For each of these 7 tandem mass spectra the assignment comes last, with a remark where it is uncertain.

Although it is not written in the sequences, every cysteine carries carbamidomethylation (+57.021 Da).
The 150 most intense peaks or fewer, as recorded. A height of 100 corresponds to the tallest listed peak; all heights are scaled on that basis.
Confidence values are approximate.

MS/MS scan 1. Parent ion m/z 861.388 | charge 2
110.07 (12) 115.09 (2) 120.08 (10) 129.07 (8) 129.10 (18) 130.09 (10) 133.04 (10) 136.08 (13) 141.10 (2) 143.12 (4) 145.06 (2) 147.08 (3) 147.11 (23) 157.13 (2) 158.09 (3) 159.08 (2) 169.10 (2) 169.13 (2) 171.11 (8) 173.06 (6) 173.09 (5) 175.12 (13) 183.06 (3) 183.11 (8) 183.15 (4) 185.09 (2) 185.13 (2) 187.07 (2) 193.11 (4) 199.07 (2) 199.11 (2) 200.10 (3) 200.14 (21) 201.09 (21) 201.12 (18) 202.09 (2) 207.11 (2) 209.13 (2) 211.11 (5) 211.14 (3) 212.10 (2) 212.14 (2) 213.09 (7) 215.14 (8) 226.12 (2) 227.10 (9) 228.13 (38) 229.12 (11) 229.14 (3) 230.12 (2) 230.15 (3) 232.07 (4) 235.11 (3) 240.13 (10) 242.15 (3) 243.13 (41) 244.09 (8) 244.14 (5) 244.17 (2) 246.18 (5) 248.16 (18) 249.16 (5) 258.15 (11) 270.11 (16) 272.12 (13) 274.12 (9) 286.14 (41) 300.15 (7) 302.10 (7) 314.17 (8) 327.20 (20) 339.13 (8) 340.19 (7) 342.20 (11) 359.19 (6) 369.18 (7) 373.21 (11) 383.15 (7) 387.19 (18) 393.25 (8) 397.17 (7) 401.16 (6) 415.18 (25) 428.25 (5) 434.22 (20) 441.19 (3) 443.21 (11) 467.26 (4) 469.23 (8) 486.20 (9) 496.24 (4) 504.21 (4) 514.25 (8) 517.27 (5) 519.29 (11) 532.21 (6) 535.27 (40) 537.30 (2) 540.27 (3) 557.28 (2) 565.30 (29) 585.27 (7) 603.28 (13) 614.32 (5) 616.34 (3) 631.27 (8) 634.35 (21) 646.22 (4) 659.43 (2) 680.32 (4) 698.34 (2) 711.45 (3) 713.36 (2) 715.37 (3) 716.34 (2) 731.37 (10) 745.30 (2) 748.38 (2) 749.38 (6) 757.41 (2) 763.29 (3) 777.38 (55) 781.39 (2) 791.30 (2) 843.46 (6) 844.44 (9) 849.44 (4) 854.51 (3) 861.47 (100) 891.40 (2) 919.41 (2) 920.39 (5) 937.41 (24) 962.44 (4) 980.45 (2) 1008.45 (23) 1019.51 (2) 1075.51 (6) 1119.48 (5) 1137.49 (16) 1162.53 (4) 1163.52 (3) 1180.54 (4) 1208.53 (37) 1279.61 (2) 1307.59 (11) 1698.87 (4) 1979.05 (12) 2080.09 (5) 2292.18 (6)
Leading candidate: GDLEVAEACPDGS[Formyl]FVK
ID confidence: highly likely
Close rivals: none
Intensity explained: 35%
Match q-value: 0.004
Order not shown by the fragments: G1-D2, G12-S13
Peaks accounted for:
- 120.08: immonium F
- 129.10: y1-H2O
- 130.09: y1-NH3
- 133.04: immonium C(cam)
- 145.06: a2
- 147.11: y1
- 173.06: b2
- 246.18: y2
- 258.15: a3
- 270.11: int(PDG)
- 272.12: int(AEA)
- 286.14: b3
- 300.15: int(EVA)
- 342.20: int(LEV)
- 387.19: a4
- 393.25: y3
- 397.17: b4-H2O
- 415.18: b4
- 496.24: b5-H2O
- 514.25: b5
- 532.21: int(PDGS[Formyl]F)
- 565.30: y5
- 631.27: int(PDGS[Formyl]FV)
- 680.32: y6
- 777.38: y7
- 920.39: y8-NH3
- 937.41: y8
- 1008.45: y9
- 1119.48: y10-H2O
- 1137.49: y10
- 1208.53: y11
- 1307.59: y12

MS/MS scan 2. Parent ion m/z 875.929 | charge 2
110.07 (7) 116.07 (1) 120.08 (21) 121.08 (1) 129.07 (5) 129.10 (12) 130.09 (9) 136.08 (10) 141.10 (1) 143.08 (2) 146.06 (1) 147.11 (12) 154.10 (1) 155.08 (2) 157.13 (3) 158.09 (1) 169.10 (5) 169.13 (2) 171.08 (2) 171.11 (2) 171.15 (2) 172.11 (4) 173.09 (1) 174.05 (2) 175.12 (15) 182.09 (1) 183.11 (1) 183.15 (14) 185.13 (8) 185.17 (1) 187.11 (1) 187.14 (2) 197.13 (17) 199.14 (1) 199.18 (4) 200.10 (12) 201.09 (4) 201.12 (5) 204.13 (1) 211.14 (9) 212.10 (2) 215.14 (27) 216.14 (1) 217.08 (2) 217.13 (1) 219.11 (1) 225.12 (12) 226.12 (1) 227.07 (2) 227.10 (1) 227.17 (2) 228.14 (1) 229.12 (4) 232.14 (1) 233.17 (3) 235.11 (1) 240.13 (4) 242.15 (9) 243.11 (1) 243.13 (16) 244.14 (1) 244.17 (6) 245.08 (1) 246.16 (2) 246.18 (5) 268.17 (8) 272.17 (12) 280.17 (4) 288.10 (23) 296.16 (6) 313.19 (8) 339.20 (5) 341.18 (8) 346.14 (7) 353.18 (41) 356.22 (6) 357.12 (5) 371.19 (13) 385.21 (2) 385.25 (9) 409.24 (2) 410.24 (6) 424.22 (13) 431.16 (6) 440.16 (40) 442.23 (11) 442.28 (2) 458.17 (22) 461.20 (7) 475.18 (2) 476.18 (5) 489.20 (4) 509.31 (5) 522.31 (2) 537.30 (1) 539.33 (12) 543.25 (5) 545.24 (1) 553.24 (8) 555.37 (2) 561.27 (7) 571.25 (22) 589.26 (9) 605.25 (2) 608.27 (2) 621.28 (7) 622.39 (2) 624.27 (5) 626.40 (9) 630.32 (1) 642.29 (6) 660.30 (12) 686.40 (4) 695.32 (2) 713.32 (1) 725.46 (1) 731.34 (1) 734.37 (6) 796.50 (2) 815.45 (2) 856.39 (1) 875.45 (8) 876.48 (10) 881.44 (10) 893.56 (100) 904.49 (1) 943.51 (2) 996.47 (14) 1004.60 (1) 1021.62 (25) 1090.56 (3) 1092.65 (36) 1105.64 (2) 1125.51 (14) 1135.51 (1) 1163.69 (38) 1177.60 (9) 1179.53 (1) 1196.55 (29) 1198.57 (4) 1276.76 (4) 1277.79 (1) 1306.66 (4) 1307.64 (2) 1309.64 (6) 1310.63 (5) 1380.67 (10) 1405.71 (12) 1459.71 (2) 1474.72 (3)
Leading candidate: EIQALAEDFLN[Ammonia-loss]DYVK
ID confidence: more likely than not
Close rivals: none
Peaks accounted for:
- 120.08: immonium F
- 121.08: immonium F iso1
- 129.10: y1-H2O
- 130.09: y1-NH3
- 136.08: immonium Y
- 147.11: y1
- 215.14: a2
- 216.14: a2 iso1
- 225.12: b2-H2O
- 243.13: b2
- 244.14: b2 iso1
- 246.18: y2
- 313.19: int(IQA)
- 353.18: b3-H2O
- 371.19: b3
- 385.21: int(ALAE)
- 409.24: y3
- 424.22: b4-H2O
- 442.23: b4
- 475.18: int(N[Ammonia-loss]DYV)
- 489.20: int(LN[Ammonia-loss]DY)
- 537.30: b5-H2O
- 621.28: y5
- 734.37: y6
- 881.44: y7
- 996.47: y8
- 1125.51: y9
- 1179.53: y10-NH3
- 1196.55: y10
- 1309.64: y11
- 1380.67: y12

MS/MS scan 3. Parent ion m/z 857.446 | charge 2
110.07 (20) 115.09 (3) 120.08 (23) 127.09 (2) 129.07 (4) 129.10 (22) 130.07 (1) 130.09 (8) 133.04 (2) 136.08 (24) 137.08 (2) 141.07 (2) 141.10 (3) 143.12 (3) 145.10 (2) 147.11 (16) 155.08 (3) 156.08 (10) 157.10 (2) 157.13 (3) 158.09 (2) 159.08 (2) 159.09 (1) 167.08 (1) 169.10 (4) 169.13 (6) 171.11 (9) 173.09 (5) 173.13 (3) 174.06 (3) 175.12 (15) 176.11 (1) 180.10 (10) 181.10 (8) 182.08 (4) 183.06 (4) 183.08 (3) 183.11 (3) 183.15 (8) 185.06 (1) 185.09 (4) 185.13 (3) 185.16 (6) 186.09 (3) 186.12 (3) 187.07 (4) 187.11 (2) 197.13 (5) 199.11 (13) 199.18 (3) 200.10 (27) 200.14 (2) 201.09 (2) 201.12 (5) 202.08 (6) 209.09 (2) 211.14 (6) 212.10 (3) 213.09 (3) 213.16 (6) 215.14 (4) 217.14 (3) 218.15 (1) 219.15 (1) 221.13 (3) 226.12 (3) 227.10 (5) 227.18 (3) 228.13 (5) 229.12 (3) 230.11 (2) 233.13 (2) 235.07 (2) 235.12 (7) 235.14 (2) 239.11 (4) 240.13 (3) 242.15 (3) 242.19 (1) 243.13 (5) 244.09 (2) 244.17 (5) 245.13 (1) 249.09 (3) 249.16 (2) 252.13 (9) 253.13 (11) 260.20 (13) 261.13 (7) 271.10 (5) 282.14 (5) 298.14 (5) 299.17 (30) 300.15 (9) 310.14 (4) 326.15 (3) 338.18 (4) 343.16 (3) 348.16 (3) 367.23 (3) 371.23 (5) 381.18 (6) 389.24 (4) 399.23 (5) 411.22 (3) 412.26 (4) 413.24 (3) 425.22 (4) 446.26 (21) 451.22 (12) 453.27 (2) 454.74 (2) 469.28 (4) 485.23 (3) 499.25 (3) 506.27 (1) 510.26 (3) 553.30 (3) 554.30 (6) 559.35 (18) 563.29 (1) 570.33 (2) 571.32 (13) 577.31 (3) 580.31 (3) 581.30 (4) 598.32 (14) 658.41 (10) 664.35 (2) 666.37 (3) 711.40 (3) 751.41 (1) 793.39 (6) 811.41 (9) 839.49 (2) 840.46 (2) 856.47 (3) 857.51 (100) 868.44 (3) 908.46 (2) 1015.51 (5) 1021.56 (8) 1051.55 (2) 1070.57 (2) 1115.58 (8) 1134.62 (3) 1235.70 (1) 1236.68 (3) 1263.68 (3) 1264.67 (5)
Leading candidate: LSHPAASFPLLEPTAY
ID confidence: more likely than not
Close rivals: none
Peaks accounted for:
- 110.07: immonium H
- 120.08: immonium F
- 136.08: immonium Y
- 137.08: immonium Y iso1
- 173.13: a2
- 182.08: y1
- 183.11: b2-H2O
- 201.12: b2
- 338.18: b3
- 451.22: y4
- 454.74: b9^2
- 506.27: b5
- 577.31: b6
- 664.35: b7
- 793.39: b8-H2O
- 811.41: b8
- 908.46: b9
- 1021.56: b10
- 1134.62: b11
- 1263.68: b12

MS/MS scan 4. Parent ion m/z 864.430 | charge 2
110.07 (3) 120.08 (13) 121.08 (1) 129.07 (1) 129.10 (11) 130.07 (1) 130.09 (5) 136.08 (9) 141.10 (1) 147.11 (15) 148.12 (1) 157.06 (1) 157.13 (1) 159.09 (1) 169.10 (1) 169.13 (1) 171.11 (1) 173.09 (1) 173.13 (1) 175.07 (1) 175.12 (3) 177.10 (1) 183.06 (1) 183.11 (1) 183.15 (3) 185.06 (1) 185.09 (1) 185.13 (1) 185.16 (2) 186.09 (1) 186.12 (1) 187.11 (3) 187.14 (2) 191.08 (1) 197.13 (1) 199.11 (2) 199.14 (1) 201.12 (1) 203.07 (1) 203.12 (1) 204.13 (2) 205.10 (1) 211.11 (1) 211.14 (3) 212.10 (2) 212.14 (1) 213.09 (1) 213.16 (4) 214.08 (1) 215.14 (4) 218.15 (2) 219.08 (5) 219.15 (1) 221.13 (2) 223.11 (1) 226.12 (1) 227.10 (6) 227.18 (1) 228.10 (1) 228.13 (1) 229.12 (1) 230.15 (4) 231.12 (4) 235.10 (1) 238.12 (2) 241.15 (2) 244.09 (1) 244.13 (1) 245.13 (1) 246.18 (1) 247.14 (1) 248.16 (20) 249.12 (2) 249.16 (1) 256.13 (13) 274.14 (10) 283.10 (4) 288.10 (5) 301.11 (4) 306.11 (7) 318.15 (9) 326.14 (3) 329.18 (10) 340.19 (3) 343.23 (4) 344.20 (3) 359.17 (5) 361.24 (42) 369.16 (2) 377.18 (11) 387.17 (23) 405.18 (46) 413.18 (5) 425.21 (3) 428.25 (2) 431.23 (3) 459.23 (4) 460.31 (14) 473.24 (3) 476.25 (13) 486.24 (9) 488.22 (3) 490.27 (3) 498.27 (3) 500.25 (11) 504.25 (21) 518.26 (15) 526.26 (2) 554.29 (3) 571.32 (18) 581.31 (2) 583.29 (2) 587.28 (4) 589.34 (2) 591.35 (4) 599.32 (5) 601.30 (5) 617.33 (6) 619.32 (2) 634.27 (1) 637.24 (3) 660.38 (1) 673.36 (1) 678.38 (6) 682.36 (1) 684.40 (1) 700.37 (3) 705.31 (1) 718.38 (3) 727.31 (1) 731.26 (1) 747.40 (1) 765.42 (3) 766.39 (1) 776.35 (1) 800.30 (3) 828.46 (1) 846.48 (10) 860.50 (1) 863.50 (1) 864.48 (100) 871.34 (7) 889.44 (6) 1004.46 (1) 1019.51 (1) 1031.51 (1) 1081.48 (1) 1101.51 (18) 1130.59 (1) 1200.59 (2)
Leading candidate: LPEWVPDIAAPACMR at M+2
ID confidence: more likely than not
Close rivals: none
Peaks accounted for:
- 159.09: immonium W
- 175.12: y1
- 183.15: a2
- 211.14: b2
- 340.19: b3
- 634.27: y5
- 705.31: y6
- 776.35: y7
- 889.44: y8
- 1004.46: y9
- 1101.51: y10
- 1200.59: y11

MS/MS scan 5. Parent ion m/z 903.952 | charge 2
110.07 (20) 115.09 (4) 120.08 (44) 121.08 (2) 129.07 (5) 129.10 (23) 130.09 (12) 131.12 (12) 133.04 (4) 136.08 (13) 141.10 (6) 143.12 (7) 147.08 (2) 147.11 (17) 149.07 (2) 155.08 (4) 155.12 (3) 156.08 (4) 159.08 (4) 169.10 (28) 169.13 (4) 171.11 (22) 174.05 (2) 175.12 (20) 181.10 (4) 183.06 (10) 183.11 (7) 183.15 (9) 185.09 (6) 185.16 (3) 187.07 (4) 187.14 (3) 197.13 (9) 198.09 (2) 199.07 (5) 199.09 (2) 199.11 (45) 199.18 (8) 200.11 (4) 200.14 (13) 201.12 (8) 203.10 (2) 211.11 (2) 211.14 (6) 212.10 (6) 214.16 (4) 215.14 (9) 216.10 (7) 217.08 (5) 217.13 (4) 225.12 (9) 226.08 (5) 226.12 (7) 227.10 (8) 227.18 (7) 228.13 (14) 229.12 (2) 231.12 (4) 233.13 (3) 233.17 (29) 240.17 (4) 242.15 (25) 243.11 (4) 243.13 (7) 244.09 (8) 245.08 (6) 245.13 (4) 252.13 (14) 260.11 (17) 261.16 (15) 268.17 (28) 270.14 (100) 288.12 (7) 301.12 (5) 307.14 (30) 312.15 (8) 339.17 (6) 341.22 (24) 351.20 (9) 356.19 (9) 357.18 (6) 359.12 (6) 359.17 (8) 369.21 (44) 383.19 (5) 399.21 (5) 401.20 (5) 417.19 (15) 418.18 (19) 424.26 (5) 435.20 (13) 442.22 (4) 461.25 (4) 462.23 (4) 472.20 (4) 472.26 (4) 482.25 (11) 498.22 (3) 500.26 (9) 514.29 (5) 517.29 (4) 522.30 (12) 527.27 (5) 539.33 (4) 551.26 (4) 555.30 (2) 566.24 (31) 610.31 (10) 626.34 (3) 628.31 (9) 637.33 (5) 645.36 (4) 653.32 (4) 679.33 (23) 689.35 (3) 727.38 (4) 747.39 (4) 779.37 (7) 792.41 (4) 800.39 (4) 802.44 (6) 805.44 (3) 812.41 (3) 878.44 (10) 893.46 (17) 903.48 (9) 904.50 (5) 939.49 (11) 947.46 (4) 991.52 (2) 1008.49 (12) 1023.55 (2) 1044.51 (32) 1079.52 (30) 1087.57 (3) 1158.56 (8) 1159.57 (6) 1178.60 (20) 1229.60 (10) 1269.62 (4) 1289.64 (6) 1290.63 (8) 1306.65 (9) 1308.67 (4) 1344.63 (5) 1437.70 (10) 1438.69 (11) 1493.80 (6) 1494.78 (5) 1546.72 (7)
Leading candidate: TPAVMQVADTLLMQCK at M+1
ID confidence: almost certain
Close rivals: none
Intensity explained: 56%
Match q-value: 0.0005
Order not shown by the fragments: T1-P2
Peaks accounted for:
- 129.10: y1-H2O
- 130.09: y1-NH3
- 133.04: immonium C(cam)
- 141.10: int(PA-CO)
- 147.11: y1
- 159.08: int(AD-CO)
- 169.10: int(PA)
- 171.11: a2
- 181.10: b2-H2O
- 187.07: int(AD)
- 187.14: int(TL-CO)
- 197.13: int(TL-H2O)
- 199.07: int(DT-H2O)
- 199.11: b2
- 199.18: int(LL-CO)
- 200.11: b2 iso1
- 200.14: int(QV-CO)
- 215.14: int(TL)
- 217.08: int(DT)
- 217.13: int(LM-CO)
- 227.18: int(LL)
- 228.13: int(QV)
- 231.12: int(VM)
- 242.15: a3
- 245.13: int(LM)
- 252.13: b3-H2O
- 260.11: int(MQ)
- 268.17: int(PAV)
- 270.14: b3
- 307.14: y2
- 341.22: a4
- 351.20: b4-H2O
- 369.21: b4
- 399.21: int(PAVM)
- 417.19: y3-H2O
- 418.18: y3-NH3
- 435.20: y3
- 472.26: a5
- 482.25: b5-H2O
- 500.26: b5
- 566.24: y4
- 610.31: b6-H2O
- 626.34: int(PAVMQV)
- 628.31: b6
- 679.33: y5
- 727.38: b7
- 792.41: y6
- 893.46: y7
- 1008.49: y8
- 1079.52: y9
- 1178.60: y10
- 1306.65: y11
- 1437.70: y12
- 1438.69: y12 iso1

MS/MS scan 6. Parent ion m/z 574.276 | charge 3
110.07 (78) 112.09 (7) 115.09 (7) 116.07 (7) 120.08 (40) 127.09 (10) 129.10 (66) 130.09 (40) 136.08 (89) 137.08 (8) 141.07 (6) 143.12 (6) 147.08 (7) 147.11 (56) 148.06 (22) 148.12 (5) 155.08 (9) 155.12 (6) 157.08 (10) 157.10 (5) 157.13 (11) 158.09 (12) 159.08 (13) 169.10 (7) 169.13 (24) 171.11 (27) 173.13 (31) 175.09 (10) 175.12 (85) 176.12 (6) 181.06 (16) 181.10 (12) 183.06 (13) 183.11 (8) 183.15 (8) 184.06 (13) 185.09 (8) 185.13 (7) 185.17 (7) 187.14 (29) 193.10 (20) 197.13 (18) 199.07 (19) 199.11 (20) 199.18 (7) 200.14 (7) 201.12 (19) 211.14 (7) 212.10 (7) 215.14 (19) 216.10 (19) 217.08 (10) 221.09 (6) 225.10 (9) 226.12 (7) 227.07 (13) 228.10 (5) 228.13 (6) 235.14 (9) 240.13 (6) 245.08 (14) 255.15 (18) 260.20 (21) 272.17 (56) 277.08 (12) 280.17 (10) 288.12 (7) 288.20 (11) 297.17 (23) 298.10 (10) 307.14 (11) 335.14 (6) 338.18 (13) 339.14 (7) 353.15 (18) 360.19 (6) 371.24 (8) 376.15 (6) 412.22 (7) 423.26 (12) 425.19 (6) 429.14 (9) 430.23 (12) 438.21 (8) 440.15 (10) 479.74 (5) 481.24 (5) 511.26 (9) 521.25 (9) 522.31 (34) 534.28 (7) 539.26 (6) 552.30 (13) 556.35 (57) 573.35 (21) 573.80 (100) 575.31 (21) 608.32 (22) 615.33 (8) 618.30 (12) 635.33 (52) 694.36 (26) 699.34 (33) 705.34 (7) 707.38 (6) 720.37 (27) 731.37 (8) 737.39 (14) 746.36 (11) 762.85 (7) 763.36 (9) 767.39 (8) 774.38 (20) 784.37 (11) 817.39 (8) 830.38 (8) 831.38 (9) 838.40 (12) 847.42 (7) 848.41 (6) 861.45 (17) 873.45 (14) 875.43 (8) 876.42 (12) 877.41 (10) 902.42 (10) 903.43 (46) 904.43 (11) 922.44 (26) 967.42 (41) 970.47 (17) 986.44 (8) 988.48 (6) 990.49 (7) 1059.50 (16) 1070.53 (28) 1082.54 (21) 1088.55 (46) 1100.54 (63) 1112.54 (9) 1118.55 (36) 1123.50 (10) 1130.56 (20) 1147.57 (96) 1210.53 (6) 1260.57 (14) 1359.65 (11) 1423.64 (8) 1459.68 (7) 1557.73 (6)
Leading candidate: VPTVNSHW[Oxidation]M[Oxidation]DSFIR
ID confidence: more likely than not
Close rivals: none
Peaks accounted for:
- 110.07: immonium H
- 112.09: immonium R-NH3
- 120.08: immonium F
- 158.09: y1-NH3
- 169.13: a2
- 175.12: y1
- 176.12: y1 iso1
- 197.13: b2
- 280.17: b3-H2O
- 288.20: y2
- 522.31: y4
- 720.37: y6-CH4SO
- 762.85: y12^2
- 784.37: y6
- 922.44: y7-CH4SO
- 986.44: y7
- 1059.50: y8-CH4SO
- 1123.50: y8
- 1210.53: y9
- 1260.57: y10-CH4SO
- 1359.65: y11-CH4SO
- 1423.64: y11

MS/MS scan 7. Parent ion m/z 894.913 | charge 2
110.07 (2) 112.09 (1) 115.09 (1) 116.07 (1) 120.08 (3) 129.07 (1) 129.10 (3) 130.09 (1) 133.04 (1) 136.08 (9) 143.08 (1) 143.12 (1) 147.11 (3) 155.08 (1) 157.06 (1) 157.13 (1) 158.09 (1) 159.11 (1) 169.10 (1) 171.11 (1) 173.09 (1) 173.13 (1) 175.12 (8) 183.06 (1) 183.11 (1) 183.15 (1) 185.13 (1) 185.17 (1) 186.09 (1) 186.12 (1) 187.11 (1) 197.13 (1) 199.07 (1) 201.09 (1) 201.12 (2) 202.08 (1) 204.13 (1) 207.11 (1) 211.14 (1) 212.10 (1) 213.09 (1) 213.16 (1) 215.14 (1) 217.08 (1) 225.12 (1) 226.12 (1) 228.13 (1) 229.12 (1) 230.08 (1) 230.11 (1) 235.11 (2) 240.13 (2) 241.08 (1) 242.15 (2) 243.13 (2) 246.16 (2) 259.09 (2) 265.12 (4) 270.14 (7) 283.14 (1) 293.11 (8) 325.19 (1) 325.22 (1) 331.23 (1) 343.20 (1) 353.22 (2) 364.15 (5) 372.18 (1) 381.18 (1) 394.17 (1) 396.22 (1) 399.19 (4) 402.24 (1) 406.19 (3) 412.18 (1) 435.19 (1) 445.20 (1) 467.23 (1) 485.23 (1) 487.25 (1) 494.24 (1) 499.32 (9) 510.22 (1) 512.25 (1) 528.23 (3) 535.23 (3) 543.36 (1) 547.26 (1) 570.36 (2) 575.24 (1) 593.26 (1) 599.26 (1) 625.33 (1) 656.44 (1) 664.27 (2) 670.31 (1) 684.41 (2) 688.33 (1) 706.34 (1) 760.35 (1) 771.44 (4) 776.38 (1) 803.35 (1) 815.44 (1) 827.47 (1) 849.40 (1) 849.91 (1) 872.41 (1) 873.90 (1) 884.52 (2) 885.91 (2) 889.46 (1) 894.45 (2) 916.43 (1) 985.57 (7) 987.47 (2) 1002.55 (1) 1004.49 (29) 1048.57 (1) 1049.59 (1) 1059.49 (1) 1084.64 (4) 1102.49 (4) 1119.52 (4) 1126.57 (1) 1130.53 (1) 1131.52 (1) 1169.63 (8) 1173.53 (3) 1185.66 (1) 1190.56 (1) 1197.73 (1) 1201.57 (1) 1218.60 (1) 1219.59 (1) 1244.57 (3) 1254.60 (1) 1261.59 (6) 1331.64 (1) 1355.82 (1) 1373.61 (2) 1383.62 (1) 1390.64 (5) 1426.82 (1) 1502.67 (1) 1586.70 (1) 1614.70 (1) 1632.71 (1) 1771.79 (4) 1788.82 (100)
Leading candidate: [Formyl]-QLEEAADALREECAR
ID confidence: highly likely
Close rivals: none
Intensity explained: 56%
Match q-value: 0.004
Order not shown by the fragments: L9-R10
Peaks accounted for:
- 112.09: immonium R-NH3
- 129.07: a1
- 133.04: immonium C(cam)
- 157.06: b1
- 158.09: y1-NH3
- 175.12: y1
- 242.15: a2
- 246.16: y2
- 270.14: b2
- 372.18: int(LEE)
- 381.18: b3-H2O
- 399.19: b3
- 406.19: y3
- 467.23: y7^2
- 494.24: y8-NH3^2
- 510.22: b4-H2O
- 528.23: b4
- 535.23: y4
- 599.26: b5
- 664.27: y5
- 670.31: b6
- 760.35: y13^2
- 803.35: y6-NH3
- 885.91: precursor-H2O^2
- 916.43: y7-NH3
- 987.47: y8-NH3
- 1004.49: y8
- 1102.49: y9-NH3
- 1119.52: y9
- 1173.53: y10-NH3
- 1190.56: y10
- 1244.57: y11-NH3
- 1254.60: b11
- 1261.59: y11
- 1373.61: y12-NH3
- 1383.62: b12
- 1390.64: y12
- 1502.67: y13-NH3
- 1614.70: b14
- 1788.82: precursor

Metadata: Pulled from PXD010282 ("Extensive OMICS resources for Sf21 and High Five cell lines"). The study's record names Spodoptera frugiperda and Trichoplusia ni. Protein digestion was performed with trypsin. Peaks come from MaxQuant's processed lists, in which most multiply charged fragments are given as 1+.